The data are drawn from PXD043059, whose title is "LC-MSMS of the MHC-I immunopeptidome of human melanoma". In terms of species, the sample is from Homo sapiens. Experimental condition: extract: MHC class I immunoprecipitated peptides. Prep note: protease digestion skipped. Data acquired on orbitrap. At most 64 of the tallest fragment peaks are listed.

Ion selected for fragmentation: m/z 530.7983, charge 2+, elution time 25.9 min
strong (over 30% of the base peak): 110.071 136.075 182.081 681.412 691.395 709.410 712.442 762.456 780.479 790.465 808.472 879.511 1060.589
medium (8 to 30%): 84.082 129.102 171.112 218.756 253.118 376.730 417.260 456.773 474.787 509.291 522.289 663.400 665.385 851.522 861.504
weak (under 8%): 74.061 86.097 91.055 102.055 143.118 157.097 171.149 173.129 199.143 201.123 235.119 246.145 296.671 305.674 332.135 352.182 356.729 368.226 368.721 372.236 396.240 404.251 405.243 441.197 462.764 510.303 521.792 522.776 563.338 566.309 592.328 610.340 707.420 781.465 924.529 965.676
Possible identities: {"RSKHTVVAY": "99%"}
Modifications: none
Formula: C47H77N15O13
Theoretical neutral mass: 1059.5825 Da
Intensity explained: 75%
Cleavages seen: 6 of 8
Order not shown by the fragments: R1-K3
Matched peaks: 74.061: Imm-T, 84.082: Imm-K-NH3, 110.071: Imm-H, 136.075: Imm-Y, 143.118: internal VA-CO, 171.112: internal VA, 171.149: internal VV-CO, 173.129: internal TV-CO, 182.081: y(1), 199.143: internal VV, 201.123: internal TV, 246.145: b(4)-H2O^2, 253.118: y(2), 296.671: b(5)-H2O^2, 305.674: b(5)^2, 352.182: y(3), 372.236: b(3), 509.291: b(4), 521.792: precursor-H2O^2, 522.289: precursor-NH3^2, 592.328: b(5)-H2O, 610.340: b(5), 681.412: a(6), 691.395: b(6)-H2O, 709.410: b(6), 780.479: a(7), 790.465: b(7)-H2O, 808.472: b(7), 851.522: a(8), 861.504: b(8)-H2O, 879.511: b(8), 1060.589: precursor